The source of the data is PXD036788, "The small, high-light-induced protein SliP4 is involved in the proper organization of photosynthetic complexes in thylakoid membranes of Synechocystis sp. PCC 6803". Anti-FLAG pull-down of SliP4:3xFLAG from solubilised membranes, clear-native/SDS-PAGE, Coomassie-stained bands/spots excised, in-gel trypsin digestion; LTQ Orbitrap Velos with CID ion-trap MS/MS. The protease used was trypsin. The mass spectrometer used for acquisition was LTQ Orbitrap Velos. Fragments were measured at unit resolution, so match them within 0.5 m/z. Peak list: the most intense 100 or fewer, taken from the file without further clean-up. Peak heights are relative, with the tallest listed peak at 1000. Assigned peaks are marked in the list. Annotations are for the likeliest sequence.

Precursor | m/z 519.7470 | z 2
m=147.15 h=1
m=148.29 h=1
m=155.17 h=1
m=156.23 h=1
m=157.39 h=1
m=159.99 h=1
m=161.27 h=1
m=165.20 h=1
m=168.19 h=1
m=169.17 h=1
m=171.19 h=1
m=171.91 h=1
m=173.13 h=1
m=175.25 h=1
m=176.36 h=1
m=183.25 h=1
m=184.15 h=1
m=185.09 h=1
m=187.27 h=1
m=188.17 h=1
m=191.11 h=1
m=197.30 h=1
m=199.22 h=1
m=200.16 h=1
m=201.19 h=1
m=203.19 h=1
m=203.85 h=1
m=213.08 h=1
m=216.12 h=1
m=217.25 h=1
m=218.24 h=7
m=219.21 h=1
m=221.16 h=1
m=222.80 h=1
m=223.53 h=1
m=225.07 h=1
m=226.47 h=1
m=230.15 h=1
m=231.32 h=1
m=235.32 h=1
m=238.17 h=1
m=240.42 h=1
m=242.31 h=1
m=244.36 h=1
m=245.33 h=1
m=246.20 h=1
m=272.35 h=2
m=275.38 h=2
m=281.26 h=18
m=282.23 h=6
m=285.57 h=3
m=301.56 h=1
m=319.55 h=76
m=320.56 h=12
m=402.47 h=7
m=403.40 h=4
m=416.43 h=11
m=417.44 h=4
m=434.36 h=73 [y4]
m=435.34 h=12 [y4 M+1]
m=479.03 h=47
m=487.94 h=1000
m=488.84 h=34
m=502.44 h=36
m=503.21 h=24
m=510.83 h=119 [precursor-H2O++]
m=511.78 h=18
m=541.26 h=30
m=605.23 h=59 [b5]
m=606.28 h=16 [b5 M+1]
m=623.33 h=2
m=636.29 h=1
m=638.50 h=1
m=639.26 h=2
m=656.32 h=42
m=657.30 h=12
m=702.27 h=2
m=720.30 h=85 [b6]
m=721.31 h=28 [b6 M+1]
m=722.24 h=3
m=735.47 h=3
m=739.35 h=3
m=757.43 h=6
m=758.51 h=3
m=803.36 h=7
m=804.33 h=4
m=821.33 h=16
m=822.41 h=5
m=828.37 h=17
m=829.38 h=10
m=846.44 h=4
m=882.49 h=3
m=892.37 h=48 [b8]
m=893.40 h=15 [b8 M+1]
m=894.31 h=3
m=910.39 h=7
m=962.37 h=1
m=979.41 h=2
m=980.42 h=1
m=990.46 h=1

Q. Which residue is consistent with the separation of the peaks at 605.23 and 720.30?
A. Gap 115.07: aspartate (D), residue mass 115.03.

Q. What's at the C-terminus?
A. Lysine (K)

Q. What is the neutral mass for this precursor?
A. Computed: 1037.479 Da. Method: (m/z − 1.00728) × 2.

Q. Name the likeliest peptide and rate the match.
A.
- RM[+15.9949]VSDDTAK (high, 99%)

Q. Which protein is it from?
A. ATP-dependent zinc metalloprotease FtsH 4 (ftsH4, P73437), residues 559 to 567.

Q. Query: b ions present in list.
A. b5, b6 and b8.

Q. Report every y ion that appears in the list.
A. y4.

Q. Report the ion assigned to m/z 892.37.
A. The signal at m/z 892.37 corresponds to b8, namely the first 8 residues (RMVSDDTA), charge 1+.